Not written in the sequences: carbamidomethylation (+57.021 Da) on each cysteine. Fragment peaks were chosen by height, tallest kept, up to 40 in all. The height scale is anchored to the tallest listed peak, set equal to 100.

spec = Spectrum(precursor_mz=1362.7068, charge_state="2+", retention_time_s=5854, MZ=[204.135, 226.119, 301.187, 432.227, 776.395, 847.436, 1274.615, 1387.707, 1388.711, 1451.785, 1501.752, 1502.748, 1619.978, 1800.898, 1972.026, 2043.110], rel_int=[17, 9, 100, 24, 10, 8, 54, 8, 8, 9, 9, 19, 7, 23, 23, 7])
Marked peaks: 204.14 is y2, 226.12 is internal PQ, 301.19 is y3, 432.23 is y4, 776.40 is y8, 847.44 is y9, 1274.62 is y13, 1387.71 is y14, 1388.71 is y14 13C, 1501.75 is y15, 1800.90 is y18
Peptide: LLSSGPQAGLGEINLPAMQAGSSIMPGK, probability 90%
PTMs: none
Formula: C117H198N32O38S2
Bond coverage: 9 of 27
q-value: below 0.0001
From protein: Aspartate ammonia-lyase (PWF71_09765, A0AAJ5V9R9)
Protein positions: 303-330
Neutral mass: 2723.399 Da
Stretches of unproven order: L1-L10, G11-I13, P16-Q19, G21-I24, G27-K28

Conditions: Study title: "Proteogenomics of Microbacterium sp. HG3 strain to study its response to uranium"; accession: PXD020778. Organism of origin: Microbacterium sp. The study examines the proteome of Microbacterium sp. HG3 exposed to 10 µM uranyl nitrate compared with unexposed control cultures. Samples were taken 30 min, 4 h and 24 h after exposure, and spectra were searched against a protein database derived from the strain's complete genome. Recorded for this sample: strain: HG3. Proteins were proteolysed with trypsin. Instrument | Q Exactive HF.